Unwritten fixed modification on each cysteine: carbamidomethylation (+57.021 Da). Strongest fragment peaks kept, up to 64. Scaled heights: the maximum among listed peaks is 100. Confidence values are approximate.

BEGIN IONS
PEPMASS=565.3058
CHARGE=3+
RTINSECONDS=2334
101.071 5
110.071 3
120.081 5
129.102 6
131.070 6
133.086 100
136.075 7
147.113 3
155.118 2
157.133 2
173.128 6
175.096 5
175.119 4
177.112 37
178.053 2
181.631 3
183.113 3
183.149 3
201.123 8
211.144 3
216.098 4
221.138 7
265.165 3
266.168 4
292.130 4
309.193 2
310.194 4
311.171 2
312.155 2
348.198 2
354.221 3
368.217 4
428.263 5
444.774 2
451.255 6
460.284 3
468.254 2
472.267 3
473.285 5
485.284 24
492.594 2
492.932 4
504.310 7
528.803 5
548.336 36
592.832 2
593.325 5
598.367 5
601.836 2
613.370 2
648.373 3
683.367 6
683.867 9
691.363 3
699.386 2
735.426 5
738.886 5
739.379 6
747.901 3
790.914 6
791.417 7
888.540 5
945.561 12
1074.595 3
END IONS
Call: unidentified
Neutral mass: 1692.896 Da

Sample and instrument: The sample was prepared from Mus musculus. Sample details: material: keratinocytes; genotype: Cre-inducible TurboID-MAP3K1 transgenic. Peptides were produced with trypsin as the protease. Instrument = Orbitrap Eclipse; fragmentation = HCD.